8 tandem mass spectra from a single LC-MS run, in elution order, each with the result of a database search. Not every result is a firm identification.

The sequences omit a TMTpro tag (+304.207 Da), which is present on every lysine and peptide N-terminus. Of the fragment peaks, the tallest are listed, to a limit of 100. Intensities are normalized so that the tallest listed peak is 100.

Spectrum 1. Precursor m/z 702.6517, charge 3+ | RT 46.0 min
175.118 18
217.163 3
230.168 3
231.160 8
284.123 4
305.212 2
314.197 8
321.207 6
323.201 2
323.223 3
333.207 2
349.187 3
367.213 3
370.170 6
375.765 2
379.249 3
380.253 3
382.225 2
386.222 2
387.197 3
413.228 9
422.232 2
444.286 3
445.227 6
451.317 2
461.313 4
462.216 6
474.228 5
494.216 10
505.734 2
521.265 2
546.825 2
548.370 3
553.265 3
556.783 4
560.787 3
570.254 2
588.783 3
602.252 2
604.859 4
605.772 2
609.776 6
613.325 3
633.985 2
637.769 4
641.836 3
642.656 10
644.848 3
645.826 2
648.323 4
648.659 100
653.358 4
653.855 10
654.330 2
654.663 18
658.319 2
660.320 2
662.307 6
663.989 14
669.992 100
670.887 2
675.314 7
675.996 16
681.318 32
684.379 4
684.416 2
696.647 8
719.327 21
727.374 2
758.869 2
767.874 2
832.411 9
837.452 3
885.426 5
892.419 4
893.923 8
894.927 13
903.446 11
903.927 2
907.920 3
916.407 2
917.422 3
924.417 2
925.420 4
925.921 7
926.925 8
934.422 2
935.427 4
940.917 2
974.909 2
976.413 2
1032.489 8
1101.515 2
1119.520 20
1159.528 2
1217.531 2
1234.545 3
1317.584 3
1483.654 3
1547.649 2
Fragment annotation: 175.118 is y_1, 231.160 is b_1²⁺, 305.212 is cleaved tag, 314.197 is b_3-H3PO4²⁺, 370.170 is y_3-NH3, 387.197 is y_3, 445.227 is b_5-H3PO4²⁺, 461.313 is b_1, 474.228 is y_4, 494.216 is b_5²⁺, 553.265 is b_7-H3PO4²⁺, 588.783 is b_8-H3PO4²⁺, 602.252 is b_7²⁺, 637.769 is b_8²⁺, 662.307 is y_6, 669.992 is prec-H3PO4³⁺, 681.318 is prec-CH4SO³⁺, 696.647 is prec-H2O³⁺, 719.327 is y_7, 767.874 is b_12-H3PO4²⁺, 832.411 is y_8, 903.446 is y_9, 917.422 is b_15-H3PO4²⁺, 1032.489 is y_10, 1101.515 is y_11-H2O, 1119.520 is y_11, 1217.531 is y_12-NH3, 1234.545 is y_12, 1317.584 is y_13-CH4SO, 1547.649 is y_15-H3PO4
Best match: RPS(ph)M(ox)DSEALGSTSPDR
Posterior probability: 98%
Could also be: none
Modified residues: phosphorylation on S3 and oxidation on M4; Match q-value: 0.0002; Measured neutral mass: 2104.933 Da

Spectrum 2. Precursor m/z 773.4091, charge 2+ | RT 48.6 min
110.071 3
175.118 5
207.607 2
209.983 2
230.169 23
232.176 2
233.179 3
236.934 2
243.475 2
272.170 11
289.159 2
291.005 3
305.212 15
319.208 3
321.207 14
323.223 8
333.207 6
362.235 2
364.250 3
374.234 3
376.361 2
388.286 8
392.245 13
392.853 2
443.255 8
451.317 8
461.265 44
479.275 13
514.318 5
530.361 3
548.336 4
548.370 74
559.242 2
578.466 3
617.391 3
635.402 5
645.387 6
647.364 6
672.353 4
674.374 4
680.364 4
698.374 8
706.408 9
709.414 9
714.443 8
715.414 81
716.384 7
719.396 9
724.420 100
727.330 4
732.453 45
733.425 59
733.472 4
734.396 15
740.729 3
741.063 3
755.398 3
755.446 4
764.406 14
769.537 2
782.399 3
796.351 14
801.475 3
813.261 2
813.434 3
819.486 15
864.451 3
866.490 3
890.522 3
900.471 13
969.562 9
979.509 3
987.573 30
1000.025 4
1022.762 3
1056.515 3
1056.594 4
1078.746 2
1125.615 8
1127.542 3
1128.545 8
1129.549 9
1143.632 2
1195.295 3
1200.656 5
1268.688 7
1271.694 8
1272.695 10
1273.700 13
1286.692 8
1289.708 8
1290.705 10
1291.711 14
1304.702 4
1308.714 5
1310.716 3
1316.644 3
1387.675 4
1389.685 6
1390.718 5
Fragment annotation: 305.212 is cleaved tag, 364.250 is a_1, 392.245 is b_1, 451.317 is y_1, 461.265 is b_2-H3PO4, 530.361 is y_2-H2O, 548.370 is y_2, 559.242 is b_2, 617.391 is y_3-H2O, 635.402 is y_3, 714.443 is y_4-H2O, 716.384 is b_5-H3PO4, 724.420 is prec-H3PO4²⁺, 727.330 is b_4, 732.453 is y_4, 764.406 is prec-H2O²⁺, 796.351 is b_5-H2O, 801.475 is y_5-H2O, 813.434 is b_6-H3PO4, 819.486 is y_5, 890.522 is y_6, 900.471 is b_7-H3PO4, 969.562 is y_7-H2O, 987.573 is y_7, 1056.594 is y_8-H3PO4
Best match: SS(ph)PASPSPK
Posterior probability: 99%
Could also be: none
Modified residues: phosphorylation on S2; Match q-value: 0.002; Measured neutral mass: 1544.804 Da

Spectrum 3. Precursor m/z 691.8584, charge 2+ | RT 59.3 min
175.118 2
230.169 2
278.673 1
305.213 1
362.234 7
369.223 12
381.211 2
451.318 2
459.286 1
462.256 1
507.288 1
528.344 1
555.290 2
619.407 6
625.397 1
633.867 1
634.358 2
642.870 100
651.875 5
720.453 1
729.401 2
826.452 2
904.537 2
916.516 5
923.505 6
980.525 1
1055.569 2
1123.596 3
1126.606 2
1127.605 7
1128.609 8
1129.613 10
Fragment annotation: 175.118 is y_1, 305.213 is cleaved tag, 362.234 is b_1, 369.223 is y_3, 459.286 is b_2, 462.256 is y_9-H3PO4²⁺, 528.344 is a_3, 642.870 is prec-H3PO4²⁺, 729.401 is y_7-H3PO4, 826.452 is y_8-H3PO4, 916.516 is b_7-H3PO4, 923.505 is y_9-H3PO4
Best match: GPPPPPS(ph)PPR
Posterior probability: 95%
Could also be: none
Modified residues: phosphorylation on S7; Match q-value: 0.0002; Measured neutral mass: 1381.702 Da

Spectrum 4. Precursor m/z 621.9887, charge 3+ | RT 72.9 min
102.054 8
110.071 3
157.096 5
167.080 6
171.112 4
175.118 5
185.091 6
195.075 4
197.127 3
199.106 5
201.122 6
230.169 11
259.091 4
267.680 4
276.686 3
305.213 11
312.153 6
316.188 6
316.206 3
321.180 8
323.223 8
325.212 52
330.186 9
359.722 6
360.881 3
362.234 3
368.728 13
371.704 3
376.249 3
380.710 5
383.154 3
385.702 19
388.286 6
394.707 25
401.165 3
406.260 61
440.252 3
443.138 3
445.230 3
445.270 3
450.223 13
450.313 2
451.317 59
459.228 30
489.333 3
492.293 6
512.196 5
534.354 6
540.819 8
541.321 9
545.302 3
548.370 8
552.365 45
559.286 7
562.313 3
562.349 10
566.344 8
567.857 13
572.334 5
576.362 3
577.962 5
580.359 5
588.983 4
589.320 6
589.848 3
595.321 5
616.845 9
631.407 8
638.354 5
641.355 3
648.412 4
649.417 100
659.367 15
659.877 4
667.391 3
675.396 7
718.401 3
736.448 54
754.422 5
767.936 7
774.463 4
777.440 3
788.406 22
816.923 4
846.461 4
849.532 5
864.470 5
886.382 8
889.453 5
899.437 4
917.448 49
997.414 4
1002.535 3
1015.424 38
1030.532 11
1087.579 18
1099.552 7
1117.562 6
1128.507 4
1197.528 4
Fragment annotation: 102.054 is immonium E, 157.096 is int(SP-CO), 167.080 is int(SP-H2O), 171.112 is int(PT-CO), 185.091 is int(SP), 199.106 is int(PT), 201.122 is int(IS), 259.091 is int(EE), 267.680 is y_2-H2O²⁺, 276.686 is y_2²⁺, 305.213 is cleaved tag, 316.206 is y_3-H2O²⁺, 325.212 is y_3²⁺, 359.722 is y_4-H2O²⁺, 368.728 is y_4²⁺, 406.260 is b_1, 451.317 is y_1, 534.354 is y_2-H2O, 545.302 is y_7-H2O²⁺, 552.365 is y_2, 572.334 is b_3-H3PO4, 589.320 is y_8-NH3²⁺, 631.407 is y_3-H2O, 649.417 is y_3, 659.367 is b_4-H3PO4, 736.448 is y_4, 788.406 is b_5-H3PO4, 849.532 is y_5, 886.382 is b_5, 917.448 is b_6-H3PO4, 997.414 is b_6-H2O, 1015.424 is b_6, 1030.532 is b_7-H3PO4, 1117.562 is b_8-H3PO4, 1128.507 is b_7, 1197.528 is b_8-H2O
Best match: TPS(ph)SEEISPTK
Posterior probability: 60%
Could also be: TPSS(ph)EEISPTK (prob. 35%)
These differ only in where the modification sits.
Measured neutral mass: 1862.944 Da

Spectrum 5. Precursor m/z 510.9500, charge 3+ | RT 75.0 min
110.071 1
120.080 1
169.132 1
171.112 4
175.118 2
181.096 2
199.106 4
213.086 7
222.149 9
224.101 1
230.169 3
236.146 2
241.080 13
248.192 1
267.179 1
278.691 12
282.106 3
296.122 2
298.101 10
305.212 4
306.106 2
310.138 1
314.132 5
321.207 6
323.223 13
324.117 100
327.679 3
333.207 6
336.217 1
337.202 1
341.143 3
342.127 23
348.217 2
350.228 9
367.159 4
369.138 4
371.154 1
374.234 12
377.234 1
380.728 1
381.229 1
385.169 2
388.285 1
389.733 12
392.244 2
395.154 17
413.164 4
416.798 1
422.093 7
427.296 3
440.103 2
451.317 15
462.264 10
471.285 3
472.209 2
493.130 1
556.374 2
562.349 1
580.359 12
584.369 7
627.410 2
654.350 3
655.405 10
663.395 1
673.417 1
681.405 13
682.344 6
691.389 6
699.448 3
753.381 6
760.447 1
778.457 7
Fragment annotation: 305.212 is cleaved tag, 380.728 is y_4-H2O²⁺, 389.733 is y_4²⁺, 451.317 is y_1, 471.285 is b_2-H3PO4, 472.209 is b_1, 562.349 is y_2-H2O, 580.359 is y_2, 584.369 is b_3-H3PO4, 654.350 is a_3, 655.405 is b_4-H3PO4, 663.395 is y_3-H2O, 681.405 is y_3, 682.344 is b_3, 753.381 is b_4, 760.447 is y_4-H2O, 778.457 is y_4
Best match: S(ph)PLAPTEK
Posterior probability: 98%
Could also be: none
Modified residues: phosphorylation on S1; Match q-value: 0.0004; Measured neutral mass: 1529.828 Da

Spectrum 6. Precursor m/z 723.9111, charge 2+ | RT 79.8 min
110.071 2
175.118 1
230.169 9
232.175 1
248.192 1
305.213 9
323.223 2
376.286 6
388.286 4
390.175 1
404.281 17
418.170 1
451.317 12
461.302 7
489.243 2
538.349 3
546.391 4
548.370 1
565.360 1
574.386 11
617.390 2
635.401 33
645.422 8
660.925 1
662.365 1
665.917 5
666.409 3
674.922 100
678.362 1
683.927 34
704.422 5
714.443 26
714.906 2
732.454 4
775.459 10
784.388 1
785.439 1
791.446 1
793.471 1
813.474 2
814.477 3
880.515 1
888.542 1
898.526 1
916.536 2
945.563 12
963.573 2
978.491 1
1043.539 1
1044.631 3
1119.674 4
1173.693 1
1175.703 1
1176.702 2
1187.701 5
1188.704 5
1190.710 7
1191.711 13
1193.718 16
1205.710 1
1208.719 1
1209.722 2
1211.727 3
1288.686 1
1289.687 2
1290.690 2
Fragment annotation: 305.213 is cleaved tag, 376.286 is a_1, 404.281 is b_1, 451.317 is y_1, 461.302 is b_2, 538.349 is y_2, 546.391 is a_3, 574.386 is b_3, 617.390 is y_3-H2O, 635.401 is y_3, 645.422 is b_4, 674.922 is prec-H3PO4²⁺, 704.422 is y_4-H3PO4, 714.443 is b_5-H3PO4, 714.906 is prec-H2O²⁺, 775.459 is y_5-H3PO4, 784.388 is y_4-H2O, 888.542 is y_6-H3PO4, 898.526 is b_7-H3PO4, 945.563 is y_7-H3PO4, 978.491 is b_7-H2O, 1043.539 is y_7
Best match: VGLAS(ph)PSK
Posterior probability: 99%
Could also be: none
Modified residues: phosphorylation on S5; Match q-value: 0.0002; Measured neutral mass: 1445.808 Da

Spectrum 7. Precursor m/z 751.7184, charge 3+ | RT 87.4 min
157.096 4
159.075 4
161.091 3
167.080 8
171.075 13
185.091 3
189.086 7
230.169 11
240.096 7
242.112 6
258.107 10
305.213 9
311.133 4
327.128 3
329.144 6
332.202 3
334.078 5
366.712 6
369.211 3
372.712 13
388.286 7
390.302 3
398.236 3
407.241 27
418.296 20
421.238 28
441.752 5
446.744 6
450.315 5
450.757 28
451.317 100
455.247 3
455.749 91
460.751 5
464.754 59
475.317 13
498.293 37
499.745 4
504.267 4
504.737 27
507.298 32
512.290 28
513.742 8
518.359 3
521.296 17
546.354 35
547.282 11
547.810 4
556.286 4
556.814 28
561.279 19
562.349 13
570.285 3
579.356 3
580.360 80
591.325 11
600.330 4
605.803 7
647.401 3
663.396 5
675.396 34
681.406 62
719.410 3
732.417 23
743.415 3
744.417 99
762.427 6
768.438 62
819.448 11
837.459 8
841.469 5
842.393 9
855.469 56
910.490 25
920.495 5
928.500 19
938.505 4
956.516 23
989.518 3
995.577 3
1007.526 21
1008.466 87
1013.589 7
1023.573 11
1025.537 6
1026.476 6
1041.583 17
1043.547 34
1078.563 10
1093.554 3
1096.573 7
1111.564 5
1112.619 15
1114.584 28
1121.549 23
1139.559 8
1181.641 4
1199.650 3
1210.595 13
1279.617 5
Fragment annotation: 157.096 is int(PS-CO), 159.075 is int(AS), 161.091 is int(ST-CO), 167.080 is int(PS-H2O), 171.075 is int(ST-H2O), 185.091 is int(PS), 189.086 is int(ST), 240.096 is int(GAE-H2O), 258.107 is int(GAE), 305.213 is cleaved tag, 332.202 is y_3-H2O²⁺, 369.211 is int(PSIA), 390.302 is a_1, 418.296 is b_1, 451.317 is y_1, 475.317 is b_2, 518.359 is a_3, 546.354 is b_3, 562.349 is y_2-H2O, 580.360 is y_2, 647.401 is a_4, 663.396 is y_3-H2O, 675.396 is b_4, 681.406 is y_3, 744.417 is b_5-H3PO4, 768.438 is y_4, 837.459 is y_5-H2O, 841.469 is b_6-H3PO4, 842.393 is b_5, 855.469 is y_5, 928.500 is b_7-H3PO4, 938.505 is y_6-H2O, 956.516 is y_6, 1008.466 is b_7-H2O, 1025.537 is y_7-H2O, 1026.476 is b_7, 1041.583 is b_8-H3PO4, 1043.547 is y_7, 1096.573 is y_8-H2O, 1111.564 is a_8, 1112.619 is b_9-H3PO4, 1114.584 is y_8, 1121.549 is b_8-H2O, 1139.559 is b_8, 1199.650 is b_10-H3PO4, 1210.595 is b_9, 1279.617 is b_10-H2O
Best match: LGAES(ph)PSIASTSSTEK
Posterior probability: 99%
Could also be: none
Modified residues: phosphorylation on S5; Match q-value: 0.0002; Measured neutral mass: 2252.133 Da

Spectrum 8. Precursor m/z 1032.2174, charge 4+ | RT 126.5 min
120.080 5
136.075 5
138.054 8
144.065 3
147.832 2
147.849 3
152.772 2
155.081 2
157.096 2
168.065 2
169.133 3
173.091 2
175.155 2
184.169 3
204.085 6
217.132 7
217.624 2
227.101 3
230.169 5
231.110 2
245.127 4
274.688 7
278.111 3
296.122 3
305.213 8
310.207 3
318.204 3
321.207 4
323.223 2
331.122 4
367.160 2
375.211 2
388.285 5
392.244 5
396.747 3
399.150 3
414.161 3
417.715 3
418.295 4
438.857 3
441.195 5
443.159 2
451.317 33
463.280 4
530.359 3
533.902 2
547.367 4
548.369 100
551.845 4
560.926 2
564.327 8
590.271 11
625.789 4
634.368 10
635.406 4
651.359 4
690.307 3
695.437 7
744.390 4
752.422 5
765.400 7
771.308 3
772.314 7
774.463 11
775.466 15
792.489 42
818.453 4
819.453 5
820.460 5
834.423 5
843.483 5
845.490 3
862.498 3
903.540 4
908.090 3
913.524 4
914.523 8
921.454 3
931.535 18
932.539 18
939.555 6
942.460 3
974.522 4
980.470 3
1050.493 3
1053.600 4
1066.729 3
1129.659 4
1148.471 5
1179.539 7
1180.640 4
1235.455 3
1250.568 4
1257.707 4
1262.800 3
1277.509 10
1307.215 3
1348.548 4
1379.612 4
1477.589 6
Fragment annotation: 120.080 is immonium F, 136.075 is immonium Y, 155.081 is int(AT-H2O), 173.091 is int(AT), 217.132 is int(FP-CO), 245.127 is int(FP), 274.688 is y_2²⁺, 278.111 is int(GGY), 305.213 is cleaved tag, 331.122 is int(NTD), 392.244 is b_1, 396.747 is y_4²⁺, 451.317 is y_1, 463.280 is b_2, 530.359 is y_2-H2O, 548.369 is y_2, 564.327 is b_3, 651.359 is b_4, 695.437 is y_3, 765.400 is b_5, 775.466 is y_4-NH3, 792.489 is y_4, 834.423 is b_6-H3PO4, 921.454 is b_7-H3PO4, 939.555 is y_5, 1050.493 is b_8-H3PO4, 1053.600 is y_6, 1148.471 is b_8, 1179.539 is b_9-H3PO4, 1250.568 is b_10-H3PO4, 1277.509 is b_9, 1348.548 is b_10, 1379.612 is b_11-H3PO4, 1477.589 is b_11
Best match: SATSNS(ph)SEEAESEGGYITANTDTEEQNFPFPK
Posterior probability: 90%
Could also be: SATSNSS(ph)EEAESEGGYITANTDTEEQNFPFPK (prob. 5%)
These differ only in where the modification sits.
Modified residues: phosphorylation on S6; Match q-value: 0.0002; Measured neutral mass: 4124.840 Da

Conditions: Recorded for this sample: fraction: 5. Digested with trypsin. Fragmentation = HCD.